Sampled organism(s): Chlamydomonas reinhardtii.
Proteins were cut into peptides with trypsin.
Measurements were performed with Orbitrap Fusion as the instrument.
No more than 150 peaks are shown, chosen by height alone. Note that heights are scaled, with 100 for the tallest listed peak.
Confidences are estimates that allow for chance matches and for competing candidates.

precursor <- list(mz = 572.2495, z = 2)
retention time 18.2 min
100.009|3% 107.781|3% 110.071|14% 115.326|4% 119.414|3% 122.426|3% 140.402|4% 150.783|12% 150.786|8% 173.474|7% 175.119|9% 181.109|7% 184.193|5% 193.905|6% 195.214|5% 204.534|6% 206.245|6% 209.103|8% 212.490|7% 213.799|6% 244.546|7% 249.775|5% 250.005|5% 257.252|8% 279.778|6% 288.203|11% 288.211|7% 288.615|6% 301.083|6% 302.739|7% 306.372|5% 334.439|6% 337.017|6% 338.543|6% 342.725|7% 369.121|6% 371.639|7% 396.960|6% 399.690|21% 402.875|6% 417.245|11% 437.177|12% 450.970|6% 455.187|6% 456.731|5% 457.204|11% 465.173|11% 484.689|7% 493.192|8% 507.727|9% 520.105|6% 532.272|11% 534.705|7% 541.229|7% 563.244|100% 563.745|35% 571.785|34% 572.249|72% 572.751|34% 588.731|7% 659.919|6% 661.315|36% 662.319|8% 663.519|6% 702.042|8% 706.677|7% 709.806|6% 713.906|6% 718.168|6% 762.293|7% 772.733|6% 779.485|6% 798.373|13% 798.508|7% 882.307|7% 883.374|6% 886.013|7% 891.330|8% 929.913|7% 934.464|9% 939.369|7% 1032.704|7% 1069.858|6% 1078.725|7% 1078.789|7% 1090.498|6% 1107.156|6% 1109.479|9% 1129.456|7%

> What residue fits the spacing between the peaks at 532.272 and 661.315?
gap=129.043; residue=glutamate (E); residue mass=129.043

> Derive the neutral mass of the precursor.
First m/z − 1.00728, then × 2: 1142.484 Da.

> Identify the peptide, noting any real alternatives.
ETDHEDELR
Estimated probability: 0.99

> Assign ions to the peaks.
* 563.244 = precursor-H2O²⁺
* 572.249 = precursor²⁺
* 661.315 = y5
* 563.745 = precursor-H2O²⁺ M+1
* 572.751 = precursor²⁺ M+1
* 399.690 = y6²⁺
* 110.071 = immonium H
* 798.373 = y6
* 465.173 = b4-H2O
* 457.204 = y7²⁺
* 532.272 = y4
* 417.245 = y3
* 288.203 = y2
* 507.727 = y8²⁺
* 175.119 = y1
* 662.319 = y5 M+1

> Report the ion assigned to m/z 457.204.
m/z 457.204 represents y7²⁺, namely the last 7 residues (DHEDELR), charge 2+.

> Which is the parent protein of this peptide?
Calmodulin (P04352), residues 82 to 90.